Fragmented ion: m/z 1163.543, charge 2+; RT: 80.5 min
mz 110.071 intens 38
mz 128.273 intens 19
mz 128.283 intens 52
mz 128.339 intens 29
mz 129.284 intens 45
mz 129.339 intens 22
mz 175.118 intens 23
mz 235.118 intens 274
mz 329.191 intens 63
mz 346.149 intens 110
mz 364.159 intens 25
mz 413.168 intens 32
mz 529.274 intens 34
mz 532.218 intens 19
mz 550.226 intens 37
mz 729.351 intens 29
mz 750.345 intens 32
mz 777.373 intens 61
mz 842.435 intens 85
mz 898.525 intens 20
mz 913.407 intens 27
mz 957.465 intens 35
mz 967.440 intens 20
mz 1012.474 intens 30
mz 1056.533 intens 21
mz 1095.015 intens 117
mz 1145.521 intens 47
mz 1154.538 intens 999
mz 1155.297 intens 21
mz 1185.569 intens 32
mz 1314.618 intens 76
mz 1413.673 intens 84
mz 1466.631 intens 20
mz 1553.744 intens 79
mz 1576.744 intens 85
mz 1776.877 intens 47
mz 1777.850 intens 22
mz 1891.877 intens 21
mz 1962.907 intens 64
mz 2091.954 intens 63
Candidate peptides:
- HPEADSLYVEEVDLAEAEGPR, 99%
Order not fixed by the main ion series: S6-L7, A15-E16, A17-E18, G19-P20
Ion assignments:
imm(H): 110.071
y1: 175.118
b2: 235.118
y3: 329.191
b3-H2O: 346.149
b3: 364.159
internal PEAD: 413.168
y5: 529.274
b5-H2O: 532.218
b5: 550.226
y7: 729.351
b7: 750.345
y8: 842.435
b8: 913.407
y9: 957.465
b9: 1012.474
y10: 1056.533
y20++: 1095.015
prec-H2O++: 1154.538
y11: 1185.569
y12: 1314.618
y13: 1413.673
b13-H2O: 1466.631
y14: 1576.744
y16: 1776.877
y17: 1891.877
y18: 1962.907
y19: 2091.954

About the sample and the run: This sample is of Marchantia polymorpha origin. Recorded for this sample: run type: fraction series; material: thallus with rhizoids; pooled conditions: Tak-1, Tak-2, Mpfer-1, Mpmri-1; extract: strong cation exchange fractionation; fraction: SCX fraction 8. Proteins were cut into peptides with trypsin. Spectra were acquired by HCD fragmentation; the instrument was Q Exactive Plus.